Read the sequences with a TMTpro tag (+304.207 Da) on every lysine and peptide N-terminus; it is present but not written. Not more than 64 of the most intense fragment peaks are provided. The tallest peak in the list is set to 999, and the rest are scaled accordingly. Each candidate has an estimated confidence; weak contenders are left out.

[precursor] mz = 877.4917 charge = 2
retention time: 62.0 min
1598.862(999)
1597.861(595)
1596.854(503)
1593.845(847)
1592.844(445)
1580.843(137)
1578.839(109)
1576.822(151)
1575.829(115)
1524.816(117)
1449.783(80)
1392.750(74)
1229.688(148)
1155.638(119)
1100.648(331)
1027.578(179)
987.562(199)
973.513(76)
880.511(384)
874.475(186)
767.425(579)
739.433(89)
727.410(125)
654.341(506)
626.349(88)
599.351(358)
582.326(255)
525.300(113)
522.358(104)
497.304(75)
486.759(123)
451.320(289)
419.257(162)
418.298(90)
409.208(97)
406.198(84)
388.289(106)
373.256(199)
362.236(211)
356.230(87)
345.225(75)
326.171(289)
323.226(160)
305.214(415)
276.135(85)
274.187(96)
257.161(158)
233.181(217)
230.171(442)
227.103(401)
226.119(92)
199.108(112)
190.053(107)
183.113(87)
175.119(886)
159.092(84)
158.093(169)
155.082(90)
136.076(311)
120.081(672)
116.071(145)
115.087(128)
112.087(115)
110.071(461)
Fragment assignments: y1 +R (175.119) | y2 +V (274.187) | y3 +V (373.256) | y5 +PE (599.351) | y6 +Q (727.410) | y7 +F (874.475) | y8 +L (987.562) | y9 +L (1100.648) | y10 +E (1229.688) | y11 +Y (1392.750) | b1 +G (362.236) | b2 +Y (525.300) | b3 +E (654.341) | b4 +L (767.425) | b5 +L (880.511) | b6 +F (1027.578) | b7 +Q (1155.638) | y1-NH3 (158.093) | y2-NH3 (257.161) | y3-NH3 (356.230) | y5-NH3 (582.326) | a2 (497.304) | a3 (626.349) | a4 (739.433) | int. PE-CO (199.108) | int. QP (226.119) | int. PE (227.103) | int. FQ (276.135) | int. PEV (326.171) | int. YEL (406.198) | immonium R-NH3 (112.087) | immonium F (120.081) | immonium Y (136.076) | intact tag (305.214)
Possible peptides:
  GYELLFQPEVVR	0.99
Modified residues: only the fixed ones
Formula: C76[13C]7H129N17[15N]2O22
Theoretical neutral mass: 1752.9735 Da
Share of listed intensity explained: 53%
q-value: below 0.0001
Protein match: Catenin delta-1 (CTNND1, O60716)
Location: 655-666
Taxon: Homo sapiens
Order taken from the database: P8-E9

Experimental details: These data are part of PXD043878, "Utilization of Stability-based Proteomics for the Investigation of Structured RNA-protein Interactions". Sample source (organism): Homo sapiens. The sample: strain: LNCaP; material: nuclear lysate. Proteolytic enzyme: trypsin. The instrument in this experiment was Orbitrap Exploris 480; ions were fragmented by HCD.